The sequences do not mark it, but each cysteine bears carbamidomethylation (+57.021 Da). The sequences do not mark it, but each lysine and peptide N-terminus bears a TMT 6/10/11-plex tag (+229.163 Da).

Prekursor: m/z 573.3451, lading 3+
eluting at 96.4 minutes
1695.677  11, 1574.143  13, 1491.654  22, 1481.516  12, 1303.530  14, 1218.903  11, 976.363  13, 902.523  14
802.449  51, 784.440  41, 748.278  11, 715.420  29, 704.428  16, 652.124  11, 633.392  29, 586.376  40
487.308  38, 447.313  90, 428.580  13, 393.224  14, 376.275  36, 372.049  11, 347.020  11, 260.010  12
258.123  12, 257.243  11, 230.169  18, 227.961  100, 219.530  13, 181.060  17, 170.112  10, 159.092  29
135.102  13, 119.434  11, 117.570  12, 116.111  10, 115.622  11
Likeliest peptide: SGIVESVLAWAK [confident]
Mods: only the fixed ones | Formula: C74[13C]8H134N16[15N]2O21 | Error: -2.6 ppm | Share of listed intensity explained: 52% | Backbone bonds with an ion: 8 of 11 | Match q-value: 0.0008 | Species: Drosophila melanogaster | Neutral mass: 1717.013 Da | Order taken from the database: S1-I3, V7-L8
Fragment matches:
159.092 → Imm-W
230.169 → whole tag
258.123 → internal AW
376.275 → y1
447.313 → y2
487.308 → b3
586.376 → b4
633.392 → y3
704.428 → y4
715.420 → b5
784.440 → b6-H2O
802.449 → b6

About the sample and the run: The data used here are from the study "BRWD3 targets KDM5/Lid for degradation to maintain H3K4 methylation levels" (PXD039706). Sampled organism(s): Drosophila melanogaster. Sample conditions: material: embryos; time: 18-24 h after egg laying; extract: anti-HA immunoprecipitation; mixed conditions: BRWD3-HA IP and Oregon-R control IP, 3 replicates each. Cleaved with trypsin. Mass spectrometer: Orbitrap Fusion. Fragmentation method: HCD.